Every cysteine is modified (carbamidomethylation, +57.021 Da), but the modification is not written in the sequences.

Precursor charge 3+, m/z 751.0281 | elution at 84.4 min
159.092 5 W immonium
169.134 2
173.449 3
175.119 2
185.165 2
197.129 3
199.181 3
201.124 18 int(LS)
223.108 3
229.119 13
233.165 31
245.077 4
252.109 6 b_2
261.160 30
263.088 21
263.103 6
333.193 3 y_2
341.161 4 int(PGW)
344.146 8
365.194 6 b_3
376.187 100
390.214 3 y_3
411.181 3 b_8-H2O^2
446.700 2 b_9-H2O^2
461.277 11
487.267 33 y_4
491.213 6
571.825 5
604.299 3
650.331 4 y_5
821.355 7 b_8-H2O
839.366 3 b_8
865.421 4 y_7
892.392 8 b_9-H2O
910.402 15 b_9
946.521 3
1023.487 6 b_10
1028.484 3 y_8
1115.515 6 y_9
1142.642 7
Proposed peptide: NHLSENGSAILSYNTYPGWK (99%)
Modified residues: none; Theoretical neutral mass: 2250.0705 Da; Backbone bonds with an ion: 12 of 19; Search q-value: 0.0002; Protein: Methyltransferase domain protein (HMPREF0397_0624, D5RBN9); Position in protein: 145-164; Species: Fusobacterium nucleatum; Precursor neutral mass: 2250.062 Da

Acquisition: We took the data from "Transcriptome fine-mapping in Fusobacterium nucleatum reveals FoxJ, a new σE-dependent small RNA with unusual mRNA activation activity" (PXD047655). The sample comes from Fusobacterium nucleatum subsp. nucleatum ATCC 23726. Sample conditions: strain: ATCC 23726; material: cells; genome: NZ_CP028109.1. The protease here was trypsin. How were the spectra acquired? On Orbitrap Fusion, using HCD.